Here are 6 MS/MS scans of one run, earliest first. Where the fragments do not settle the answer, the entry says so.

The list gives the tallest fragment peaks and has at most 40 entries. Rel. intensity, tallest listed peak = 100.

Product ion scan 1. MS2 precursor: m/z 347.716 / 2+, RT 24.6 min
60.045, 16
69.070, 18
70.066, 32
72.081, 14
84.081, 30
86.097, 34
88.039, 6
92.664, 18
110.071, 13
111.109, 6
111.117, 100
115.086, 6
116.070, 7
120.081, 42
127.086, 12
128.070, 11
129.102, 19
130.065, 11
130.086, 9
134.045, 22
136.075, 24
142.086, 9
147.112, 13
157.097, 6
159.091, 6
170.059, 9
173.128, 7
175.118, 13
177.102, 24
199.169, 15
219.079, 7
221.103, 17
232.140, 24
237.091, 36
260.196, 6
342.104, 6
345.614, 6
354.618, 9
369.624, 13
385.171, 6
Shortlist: not identified
Measured neutral mass: 693.417 Da

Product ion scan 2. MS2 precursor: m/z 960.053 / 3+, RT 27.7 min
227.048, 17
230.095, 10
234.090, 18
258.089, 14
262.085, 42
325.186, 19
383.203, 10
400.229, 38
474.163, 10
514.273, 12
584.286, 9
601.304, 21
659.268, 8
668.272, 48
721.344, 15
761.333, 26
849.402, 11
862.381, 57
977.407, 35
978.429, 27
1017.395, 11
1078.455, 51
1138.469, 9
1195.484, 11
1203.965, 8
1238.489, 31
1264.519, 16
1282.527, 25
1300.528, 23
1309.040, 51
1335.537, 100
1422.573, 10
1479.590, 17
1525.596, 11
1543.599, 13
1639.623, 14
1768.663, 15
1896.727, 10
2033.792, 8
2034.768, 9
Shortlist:
* TC(cam)PLNMQHQEC(cam)GSPC(cam)TDTC(cam)SNPQR	0.99
Chemical formula: C110H176N38O43S5
Share of listed intensity explained: 86%
From protein: Mucin-5B (MUC5B, Q9HC84)
Species: Homo sapiens
Measured neutral mass: 2877.137 Da
Labelled peaks:
230.095: internal C(cam)P-CO
234.090: a2
258.089: internal C(cam)P
262.085: b2
325.186: internal PLN
383.203: y3-NH3
400.229: y3
474.163: internal PC(cam)TD
514.273: y4
584.286: internal PLNMQ
601.304: y5
659.268: y11-H2O²⁺
668.272: y11²⁺
721.344: internal PLNMQH
761.333: y6
862.381: y7
977.407: y8
1017.395: y17²⁺
1078.455: y9
1203.965: y20²⁺
1238.489: y10
1300.528: y22-NH3²⁺
1309.040: y22²⁺
1335.537: y11
1422.573: y12
1479.590: y13
1525.596: b13-H2O
1543.599: b13
1639.623: y14
1768.663: y15
1896.727: y16
2033.792: y17

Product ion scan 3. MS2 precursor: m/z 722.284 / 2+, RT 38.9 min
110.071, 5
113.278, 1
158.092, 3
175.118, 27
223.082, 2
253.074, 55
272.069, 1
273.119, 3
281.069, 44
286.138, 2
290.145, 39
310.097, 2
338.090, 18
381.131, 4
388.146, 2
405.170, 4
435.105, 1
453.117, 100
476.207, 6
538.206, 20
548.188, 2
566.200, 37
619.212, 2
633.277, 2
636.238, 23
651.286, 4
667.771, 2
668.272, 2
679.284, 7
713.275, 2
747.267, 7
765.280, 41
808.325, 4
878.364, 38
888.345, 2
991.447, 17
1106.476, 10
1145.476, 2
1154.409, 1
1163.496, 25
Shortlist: no peptide assigned
Measured neutral mass: 1442.553 Da

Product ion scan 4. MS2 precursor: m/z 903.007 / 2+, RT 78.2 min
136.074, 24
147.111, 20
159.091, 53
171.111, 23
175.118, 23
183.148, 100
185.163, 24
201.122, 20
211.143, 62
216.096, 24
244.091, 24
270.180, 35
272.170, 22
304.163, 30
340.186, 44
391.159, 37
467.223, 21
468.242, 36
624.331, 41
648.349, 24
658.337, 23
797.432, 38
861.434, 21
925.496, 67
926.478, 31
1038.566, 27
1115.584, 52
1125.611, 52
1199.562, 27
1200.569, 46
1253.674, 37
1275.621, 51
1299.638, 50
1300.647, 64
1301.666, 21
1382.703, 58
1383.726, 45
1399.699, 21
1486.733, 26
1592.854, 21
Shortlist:
* VLPIEQSLSTLYQSVK	0.99
Chemical formula: C82H137N19O26
Share of listed intensity explained: 31%
From protein: Prominin-1 (PROM1, O43490)
Species: Homo sapiens
Measured neutral mass: 1803.999 Da
Labelled peaks:
136.074: Imm-Y
147.111: y1
185.163: a2
340.186: internal PIE
468.242: internal PIEQ
624.331: y5
925.496: y8
1038.566: y9
1125.611: y10
1253.674: y11
1382.703: y12
1592.854: y14

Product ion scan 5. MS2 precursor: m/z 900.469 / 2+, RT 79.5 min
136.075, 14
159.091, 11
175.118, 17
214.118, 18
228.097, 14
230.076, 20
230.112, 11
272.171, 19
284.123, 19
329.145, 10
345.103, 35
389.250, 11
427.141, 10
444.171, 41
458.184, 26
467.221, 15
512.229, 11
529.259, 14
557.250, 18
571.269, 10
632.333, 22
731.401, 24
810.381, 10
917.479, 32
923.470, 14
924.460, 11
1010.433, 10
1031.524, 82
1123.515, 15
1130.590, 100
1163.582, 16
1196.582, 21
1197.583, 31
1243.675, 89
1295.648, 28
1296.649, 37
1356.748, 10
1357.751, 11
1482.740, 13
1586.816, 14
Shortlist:
* VNDDIIVNWVNETLR	0.99
Chemical formula: C79H126N22O26
Share of listed intensity explained: 66%
From protein: Plastin-2 (LCP1, P13796)
Species: Homo sapiens
Measured neutral mass: 1798.923 Da
Labelled peaks:
159.091: Imm-W
175.118: y1
214.118: b2
230.076: internal ND
329.145: b3
345.103: internal NDD
389.250: y3
427.141: b4-NH3
444.171: b4
458.184: internal NDDI
529.259: a5
557.250: b5
632.333: y5
731.401: y6
917.479: y7
1031.524: y8
1130.590: y9
1243.675: y10
1356.748: y11
1357.751: y11+i
1586.816: y13
Further peaks fit a co-eluting peptide: SGTASVVC(cam)LLNNFYPR, 2+, precursor 899.45. Ions: y2 272.171, y6 810.381, y7 923.470, y9 1196.582, y10 1295.648

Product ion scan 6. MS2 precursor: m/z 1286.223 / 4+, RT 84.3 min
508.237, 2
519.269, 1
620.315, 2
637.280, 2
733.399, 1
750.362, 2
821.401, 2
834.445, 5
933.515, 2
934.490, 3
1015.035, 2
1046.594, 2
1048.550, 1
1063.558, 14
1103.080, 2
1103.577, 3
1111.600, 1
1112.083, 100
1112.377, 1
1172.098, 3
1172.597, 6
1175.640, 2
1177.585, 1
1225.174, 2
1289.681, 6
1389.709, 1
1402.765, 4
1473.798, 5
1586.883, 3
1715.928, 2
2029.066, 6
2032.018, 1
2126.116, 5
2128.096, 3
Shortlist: no reliable match
Measured neutral mass: 5140.863 Da

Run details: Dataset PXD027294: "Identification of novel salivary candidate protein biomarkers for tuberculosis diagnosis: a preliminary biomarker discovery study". The biological material was derived from Homo sapiens. Sample conditions: material: saliva. The proteins had been digested by trypsin. The instrument in this experiment was Q Exactive; ions were fragmented by HCD.